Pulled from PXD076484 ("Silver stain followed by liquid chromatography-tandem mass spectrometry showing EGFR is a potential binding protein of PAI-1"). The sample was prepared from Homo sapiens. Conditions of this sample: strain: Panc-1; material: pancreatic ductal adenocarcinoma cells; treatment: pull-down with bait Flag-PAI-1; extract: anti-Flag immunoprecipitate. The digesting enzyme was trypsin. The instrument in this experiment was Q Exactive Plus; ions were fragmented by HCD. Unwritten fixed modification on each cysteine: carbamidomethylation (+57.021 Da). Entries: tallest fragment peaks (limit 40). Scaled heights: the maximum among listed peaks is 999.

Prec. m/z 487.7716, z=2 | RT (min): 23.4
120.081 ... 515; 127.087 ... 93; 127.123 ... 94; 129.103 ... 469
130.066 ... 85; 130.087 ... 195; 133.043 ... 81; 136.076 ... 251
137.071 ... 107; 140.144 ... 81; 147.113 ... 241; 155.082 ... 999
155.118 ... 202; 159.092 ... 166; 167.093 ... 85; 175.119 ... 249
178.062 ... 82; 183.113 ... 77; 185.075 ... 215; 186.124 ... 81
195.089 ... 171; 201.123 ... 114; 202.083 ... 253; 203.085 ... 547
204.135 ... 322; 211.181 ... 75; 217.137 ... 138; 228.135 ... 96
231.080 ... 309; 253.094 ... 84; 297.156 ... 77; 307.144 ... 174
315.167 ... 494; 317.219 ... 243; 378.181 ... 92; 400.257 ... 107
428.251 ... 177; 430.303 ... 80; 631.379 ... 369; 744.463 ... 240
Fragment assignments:
- 129.103: y1-H2O
- 130.087: y1-NH3
- 147.113: y1
- 186.124: y2-H2O
- 204.135: y2
Putative IDs:
* ELGMAVLGGK | weak
Precursor neutral mass: 973.529 Da